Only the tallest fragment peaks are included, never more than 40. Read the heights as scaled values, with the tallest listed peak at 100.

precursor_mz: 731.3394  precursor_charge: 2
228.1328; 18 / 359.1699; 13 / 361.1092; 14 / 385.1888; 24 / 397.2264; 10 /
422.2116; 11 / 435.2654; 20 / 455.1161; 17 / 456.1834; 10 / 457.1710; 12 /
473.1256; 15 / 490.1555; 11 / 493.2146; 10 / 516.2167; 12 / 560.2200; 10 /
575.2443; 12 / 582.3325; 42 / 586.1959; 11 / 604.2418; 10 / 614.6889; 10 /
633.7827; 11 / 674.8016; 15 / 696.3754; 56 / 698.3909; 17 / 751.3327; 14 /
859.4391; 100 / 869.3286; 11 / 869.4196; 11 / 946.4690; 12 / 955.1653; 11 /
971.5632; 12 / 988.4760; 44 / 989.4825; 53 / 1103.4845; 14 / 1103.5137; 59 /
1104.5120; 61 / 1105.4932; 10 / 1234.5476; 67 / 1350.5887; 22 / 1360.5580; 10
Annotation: {"435.27": "y3 +FLR", "582.33": "y4 +F", "696.38": "y5 +N", "859.44": "y6 +Y", "988.48": "y7 +E", "1103.51": "y8 +D", "1234.55": "y9 +M", "674.80": "y10++ +N", "228.13": "b2 +LN", "359.17": "b3 +M", "456.18": "b4-H2O", "457.17": "b4-NH3", "490.16": "internal NMDE", "989.48": "y7 iso1", "1104.51": "y8 iso1"}
Proposed peptides:
#1 LNMDEYNFFLR 99%
Modified residues: none
Chemical formula: C67H96N16O19S
Calculated mass: 1460.6758 Da
Mass error: -7.9 ppm
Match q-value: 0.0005
Precursor neutral mass: 1460.664 Da
Residues the ladder does not order: F9-R11

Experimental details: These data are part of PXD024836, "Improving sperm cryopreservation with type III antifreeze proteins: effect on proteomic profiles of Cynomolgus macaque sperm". Experimental condition: organism: Macaca fascicularis; material: sperm. The digesting enzyme was trypsin. Acquired on timsTOF Pro.